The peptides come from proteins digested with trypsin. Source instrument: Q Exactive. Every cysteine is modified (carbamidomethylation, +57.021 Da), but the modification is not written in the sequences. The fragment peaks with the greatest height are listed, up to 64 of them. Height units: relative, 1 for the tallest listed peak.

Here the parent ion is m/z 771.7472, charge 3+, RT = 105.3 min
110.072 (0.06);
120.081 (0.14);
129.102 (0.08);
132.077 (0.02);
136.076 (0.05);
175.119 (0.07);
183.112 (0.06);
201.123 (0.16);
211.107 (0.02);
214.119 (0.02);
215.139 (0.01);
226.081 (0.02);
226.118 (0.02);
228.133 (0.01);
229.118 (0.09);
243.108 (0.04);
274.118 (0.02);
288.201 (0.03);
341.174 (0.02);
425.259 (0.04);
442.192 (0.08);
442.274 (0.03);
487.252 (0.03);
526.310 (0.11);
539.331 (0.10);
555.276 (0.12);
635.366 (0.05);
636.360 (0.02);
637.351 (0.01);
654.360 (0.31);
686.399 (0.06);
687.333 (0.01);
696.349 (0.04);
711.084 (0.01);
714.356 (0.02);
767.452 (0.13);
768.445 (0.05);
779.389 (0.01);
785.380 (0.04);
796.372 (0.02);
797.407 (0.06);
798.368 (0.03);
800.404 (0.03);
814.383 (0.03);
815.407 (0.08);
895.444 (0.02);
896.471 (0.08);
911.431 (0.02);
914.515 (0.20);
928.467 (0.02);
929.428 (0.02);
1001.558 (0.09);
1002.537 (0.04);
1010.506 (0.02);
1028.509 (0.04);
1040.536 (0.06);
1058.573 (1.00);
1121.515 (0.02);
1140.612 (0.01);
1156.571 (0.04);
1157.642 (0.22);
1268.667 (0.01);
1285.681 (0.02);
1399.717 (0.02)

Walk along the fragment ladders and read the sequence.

A precursor at m/z 771.7472 with charge 3+ means a neutral mass of 2312.220 Da.

y series, C-terminal residue first, counted from water plus a proton (19.018):
y1 175.119: +156.101 = R
y2 288.201: +113.082 = L/I
y3 425.259: +137.058 = H
y4 526.310: +101.051 = T
y5 654.360: +128.050 = Q
y6 767.452: +113.092 = L/I
y7 914.515: +147.063 = F
y8 1001.558: +87.043 = S
y9 1058.573: +57.015 = G
y10 1157.642: +99.069 = V
y11 1285.681: +128.039 = Q
End of the y ladder to MH+: 1027.55 = residues left unassigned

Here is the b series, read from the N-terminus and starting from a proton (1.007):
b2 229.118: +228.111 = perhaps D + L/I, or E + V, or M + P (order unknown)
b(n) 714.356: +485.238 = residues left unassigned
b(n) 815.407: +101.051 = T
b(n) 1028.509: +213.102 = perhaps N + V (order unknown)
b(n) 1156.571: +128.062 = Q

These steps get as far as (228.111 Da)(485.238 Da)T(213.102 Da)QVGSFLQTHLR, leaving the gaps open. Read L as L or I.

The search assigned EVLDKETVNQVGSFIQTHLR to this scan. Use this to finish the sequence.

- EV: calculated 228.111, observed 228.111
- LDKE: calculated 485.249, observed 485.238
- VN: calculated 213.111, observed 213.102
Total: 2312.212 Da calculated, 2312.220 Da from the precursor.

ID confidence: high, 99%
Assigned peaks:
ion	m/z
H immonium	110.07
F immonium	120.08
y1	175.12
a2	201.12
b2-H2O	211.11
internal-VN	214.12
internal-QV	228.13
b2	229.12
internal-NQ	243.11
y2	288.20
y3	425.26
y4	526.31
y5-H2O	636.36
y5-NH3	637.35
y5	654.36
b6-H2O	696.35
b6	714.36
y6	767.45
b7-H2O	797.41
b7-NH3	798.37
b7	815.41
b8-H2O	896.47
y7	914.52
y8	1001.56
b9-H2O	1010.51
b9	1028.51
y9	1058.57
y10-NH3	1140.61
b10	1156.57
y10	1157.64
y11-NH3	1268.67
y11	1285.68
b13	1399.72